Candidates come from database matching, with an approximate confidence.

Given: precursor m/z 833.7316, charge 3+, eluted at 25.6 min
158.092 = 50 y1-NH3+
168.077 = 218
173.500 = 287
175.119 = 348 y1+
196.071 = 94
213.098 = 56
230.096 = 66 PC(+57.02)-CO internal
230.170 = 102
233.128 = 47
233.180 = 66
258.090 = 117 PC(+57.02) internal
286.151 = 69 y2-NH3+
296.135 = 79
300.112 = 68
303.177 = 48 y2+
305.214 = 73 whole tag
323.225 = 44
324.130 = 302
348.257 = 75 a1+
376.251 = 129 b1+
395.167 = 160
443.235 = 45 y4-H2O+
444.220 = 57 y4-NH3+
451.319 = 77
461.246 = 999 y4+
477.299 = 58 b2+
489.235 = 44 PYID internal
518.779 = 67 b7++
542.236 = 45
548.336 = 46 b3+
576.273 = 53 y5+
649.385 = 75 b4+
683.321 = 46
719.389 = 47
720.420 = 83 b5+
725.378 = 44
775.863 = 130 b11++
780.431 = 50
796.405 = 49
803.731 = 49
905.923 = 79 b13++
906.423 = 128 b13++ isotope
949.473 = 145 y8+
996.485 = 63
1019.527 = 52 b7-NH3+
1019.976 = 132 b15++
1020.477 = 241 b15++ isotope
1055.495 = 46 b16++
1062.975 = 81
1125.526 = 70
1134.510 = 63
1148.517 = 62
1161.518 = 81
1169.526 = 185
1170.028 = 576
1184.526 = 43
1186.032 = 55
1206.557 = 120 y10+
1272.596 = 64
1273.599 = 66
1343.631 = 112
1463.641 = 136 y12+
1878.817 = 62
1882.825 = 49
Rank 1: (+304.21)-ATATAC(+57.02)RPC(+57.02)PC(+57.02)PYIDASQR (0.99)
Mods: a TMTpro tag on the N-terminus, carbamidomethylation on C6, carbamidomethylation on C9 and carbamidomethylation on C11
Calculated mass: 2498.1789 Da
Mass error: -2.4 ppm
Share of listed intensity explained: 51%
Backbone bonds with an ion: 14 of 18
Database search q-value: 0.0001
Organism: Rattus norvegicus
Precursor neutral mass: 2498.173 Da
Order taken from the database: C6-R7, P8-C9, P10-C11, P12-Y13

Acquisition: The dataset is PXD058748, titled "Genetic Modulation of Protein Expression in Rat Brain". Derived from Rattus norvegicus. Cleaved with trypsin. The measurements used Orbitrap Fusion as the mass spectrometer and HCD for fragmentation.